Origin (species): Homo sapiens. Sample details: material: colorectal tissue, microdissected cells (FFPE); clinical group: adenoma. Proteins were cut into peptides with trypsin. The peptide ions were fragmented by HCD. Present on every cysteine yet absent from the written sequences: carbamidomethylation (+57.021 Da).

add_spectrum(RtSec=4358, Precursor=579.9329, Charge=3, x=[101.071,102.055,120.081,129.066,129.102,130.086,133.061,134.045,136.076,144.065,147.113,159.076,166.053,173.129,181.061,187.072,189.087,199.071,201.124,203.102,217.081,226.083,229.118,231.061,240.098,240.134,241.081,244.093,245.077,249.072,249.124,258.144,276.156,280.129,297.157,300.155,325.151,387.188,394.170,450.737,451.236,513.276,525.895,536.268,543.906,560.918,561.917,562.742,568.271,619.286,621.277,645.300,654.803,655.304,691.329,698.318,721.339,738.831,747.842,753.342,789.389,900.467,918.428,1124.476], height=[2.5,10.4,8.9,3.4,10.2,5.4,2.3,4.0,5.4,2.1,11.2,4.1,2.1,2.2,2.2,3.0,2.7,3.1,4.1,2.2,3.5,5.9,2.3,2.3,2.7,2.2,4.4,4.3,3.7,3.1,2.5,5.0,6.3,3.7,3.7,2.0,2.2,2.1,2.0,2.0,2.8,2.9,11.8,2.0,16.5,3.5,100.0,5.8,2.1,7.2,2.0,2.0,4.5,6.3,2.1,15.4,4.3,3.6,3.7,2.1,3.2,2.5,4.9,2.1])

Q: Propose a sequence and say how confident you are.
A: ENVSALDMEKESEEK, secure, 99%

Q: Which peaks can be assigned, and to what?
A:
mz,ion
102.055,a1
129.102,y1-18
130.086,y1-17
147.113,y1
203.102,y3^2+
226.083,b2-18
244.093,b2
258.144,y2-18
276.156,y2
300.155,internal ALD
325.151,b3-18
387.188,y3-18
562.742,y9^2+
619.286,y10^2+
621.277,y5
654.803,y11^2+
655.304,y11^2+ 13C
698.318,y12^2+
1124.476,y9

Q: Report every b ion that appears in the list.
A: b2.

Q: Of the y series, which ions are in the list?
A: y1, y2, y3, y5, y9, y10, y11 and y12.

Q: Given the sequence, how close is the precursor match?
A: The theoretical m/z is 579.9331, which gives an error of -0.3 ppm.